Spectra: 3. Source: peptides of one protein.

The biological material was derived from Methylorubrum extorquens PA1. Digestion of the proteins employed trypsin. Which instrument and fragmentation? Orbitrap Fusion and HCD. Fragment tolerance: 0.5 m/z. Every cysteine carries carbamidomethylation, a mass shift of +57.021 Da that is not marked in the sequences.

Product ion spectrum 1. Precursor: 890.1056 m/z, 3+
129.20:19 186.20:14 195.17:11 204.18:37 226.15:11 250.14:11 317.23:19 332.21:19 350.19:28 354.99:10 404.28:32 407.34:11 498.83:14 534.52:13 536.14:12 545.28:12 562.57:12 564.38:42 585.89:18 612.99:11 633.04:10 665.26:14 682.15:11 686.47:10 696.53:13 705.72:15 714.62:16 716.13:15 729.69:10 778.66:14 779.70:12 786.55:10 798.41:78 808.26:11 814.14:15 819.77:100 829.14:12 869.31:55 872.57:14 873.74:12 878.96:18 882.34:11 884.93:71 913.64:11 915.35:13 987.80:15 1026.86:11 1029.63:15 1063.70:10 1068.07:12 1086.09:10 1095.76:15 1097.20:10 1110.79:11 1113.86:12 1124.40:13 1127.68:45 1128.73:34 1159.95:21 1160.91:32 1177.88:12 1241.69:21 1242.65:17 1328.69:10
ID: LVHGQCFATVGAVSNPDHM[+15.9949]NISLGK
Confidence: 0.99
Not ruled out: n/a
Peak identities: 819.77 y(23)^3+ or b(16)^2+, 1127.68 y(10), 564.38 y(10)^2+, 204.18 y(2), 1128.73 y(10) isotope, 404.28 y(4), 350.19 b(3), 1159.95 y(22)^2+, 1241.69 b(12) or y(11), 332.21 b(3)-H2O, 317.23 y(3), 585.89 b(11)^2+, 714.62 y(13)^2+ or b(14)^2+, 987.80 y(19)^2+, 778.66 y(15)^2+, 186.20 y(2)-H2O, 407.34 b(4), 195.17 b(2)-H2O, 1328.69 y(12)

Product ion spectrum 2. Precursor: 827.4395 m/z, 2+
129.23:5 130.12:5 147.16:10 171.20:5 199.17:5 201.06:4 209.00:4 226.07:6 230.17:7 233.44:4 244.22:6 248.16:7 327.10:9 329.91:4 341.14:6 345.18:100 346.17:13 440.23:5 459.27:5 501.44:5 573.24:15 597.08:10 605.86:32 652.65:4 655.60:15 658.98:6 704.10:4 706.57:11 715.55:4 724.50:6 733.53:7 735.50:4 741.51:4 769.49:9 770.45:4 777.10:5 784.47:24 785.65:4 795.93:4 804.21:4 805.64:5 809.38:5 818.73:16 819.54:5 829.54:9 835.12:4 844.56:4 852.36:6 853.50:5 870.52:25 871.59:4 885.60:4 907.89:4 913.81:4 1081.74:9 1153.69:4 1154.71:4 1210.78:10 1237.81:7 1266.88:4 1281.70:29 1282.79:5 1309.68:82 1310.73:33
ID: TSGGRNPVTPWGVPTK
Confidence: 0.99
Not ruled out: n/a
Peak identities: 345.18 y(3), 1309.68 b(13), 1310.73 b(13) isotope, 605.86 b(12)^2+, 1281.70 a(13), 870.52 b(9), 784.47 y(7), 818.73 p-H2O^2+, 655.60 b(13)^2+, 573.24 b(6), 1210.78 b(12), 147.16 y(1), 769.49 b(8), 1081.74 y(10), 327.10 y(3)-H2O, 230.17 y(2)-H2O, 733.53 y(14)^2+, 248.16 y(2), 852.36 b(9)-H2O, 501.44 y(5), 171.20 b(2)-H2O, 129.23 y(1)-H2O, 777.10 y(15)^2+, 459.27 b(5), 885.60 y(8), 770.45 b(8) isotope, 785.65 y(7) isotope, 741.51 a(8), 871.59 b(9) isotope, 1153.69 b(11)

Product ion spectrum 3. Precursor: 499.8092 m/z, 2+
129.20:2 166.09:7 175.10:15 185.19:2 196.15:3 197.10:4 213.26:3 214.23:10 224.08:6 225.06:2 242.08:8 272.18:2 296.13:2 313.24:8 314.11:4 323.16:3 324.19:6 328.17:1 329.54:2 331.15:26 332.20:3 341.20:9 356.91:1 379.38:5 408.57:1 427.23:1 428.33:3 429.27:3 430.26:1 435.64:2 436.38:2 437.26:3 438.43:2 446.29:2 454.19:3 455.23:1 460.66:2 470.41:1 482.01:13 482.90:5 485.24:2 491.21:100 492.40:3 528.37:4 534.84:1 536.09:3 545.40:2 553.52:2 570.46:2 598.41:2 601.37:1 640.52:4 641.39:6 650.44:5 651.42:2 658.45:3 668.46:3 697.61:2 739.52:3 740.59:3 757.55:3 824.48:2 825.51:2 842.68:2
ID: QLVLVDRR
Confidence: 0.99
Not ruled out: n/a
Peak identities: 491.21 p-H2O^2+, 331.15 y(2), 175.10 y(1), 214.23 a(2), 341.20 b(3), 242.08 b(2), 313.24 a(3) or y(2)-H2O, 324.19 b(3)-NH3, 641.39 y(5)-NH3, 224.08 b(2)-H2O, 650.44 b(6)-H2O, 528.37 y(4)-NH3, 658.45 y(5), 429.27 y(3)-NH3, 437.26 b(4)-NH3, 323.16 b(3)-H2O, 739.52 y(6)-H2O, 668.46 b(6), 454.19 b(4), 757.55 y(6), 824.48 b(7), 553.52 b(5)

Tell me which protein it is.
Large ribosomal subunit protein uL2 (rplB, A9W4Q4).

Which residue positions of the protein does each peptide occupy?
QLVLVDRR (15-22), LVHGQCFATVGAVSNPDHMNISLGK (184-208), TSGGRNPVTPWGVPTK (240-255).

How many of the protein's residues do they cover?
Of 278 residues, they cover 49 (18%).